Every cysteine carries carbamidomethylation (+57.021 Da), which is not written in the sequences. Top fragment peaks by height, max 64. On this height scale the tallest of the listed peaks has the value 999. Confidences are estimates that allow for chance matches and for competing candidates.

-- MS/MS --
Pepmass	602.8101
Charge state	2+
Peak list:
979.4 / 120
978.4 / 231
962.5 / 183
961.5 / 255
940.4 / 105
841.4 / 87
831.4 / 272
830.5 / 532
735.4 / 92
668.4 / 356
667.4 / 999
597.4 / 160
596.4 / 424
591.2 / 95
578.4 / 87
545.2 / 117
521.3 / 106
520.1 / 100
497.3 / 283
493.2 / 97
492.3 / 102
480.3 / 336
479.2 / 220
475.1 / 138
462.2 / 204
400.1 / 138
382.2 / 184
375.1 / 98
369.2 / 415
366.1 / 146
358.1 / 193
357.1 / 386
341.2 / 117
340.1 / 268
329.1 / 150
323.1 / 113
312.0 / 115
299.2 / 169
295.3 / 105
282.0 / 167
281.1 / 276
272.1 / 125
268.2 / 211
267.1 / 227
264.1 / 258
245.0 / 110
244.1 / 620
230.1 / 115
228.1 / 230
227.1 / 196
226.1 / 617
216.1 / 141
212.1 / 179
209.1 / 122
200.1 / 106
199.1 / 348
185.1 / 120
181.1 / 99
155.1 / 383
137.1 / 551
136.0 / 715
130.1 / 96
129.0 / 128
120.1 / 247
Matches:
1. ENMYAVQTLK[+8.0142] (secure)
Modified residues: a heavy SILAC label on K10 | Precursor error: +0.6 ppm | Matched intensity: 52% | Protein's organism: Homo sapiens | Precursor neutral mass: 1203.606 Da
Fragment annotation:
136.0  immonium Y
155.1  y1
216.1  a2
226.1  b2-H2O
244.1  b2
268.2  y2
357.1  b3-H2O
369.2  y3
375.1  b3
480.3  y4-NH3
497.3  y4
520.1  b4-H2O
578.4  y5-H2O
591.2  b5-H2O
596.4  y5
597.4  y5 M+1
667.4  y6
668.4  y6 M+1
830.5  y7
831.4  y7 M+1
961.5  y8
962.5  y8 M+1

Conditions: Organism: Homo sapiens. Acquisition instrument: Orbitrap Fusion. Expect fragment mass errors of up to 0.5 m/z.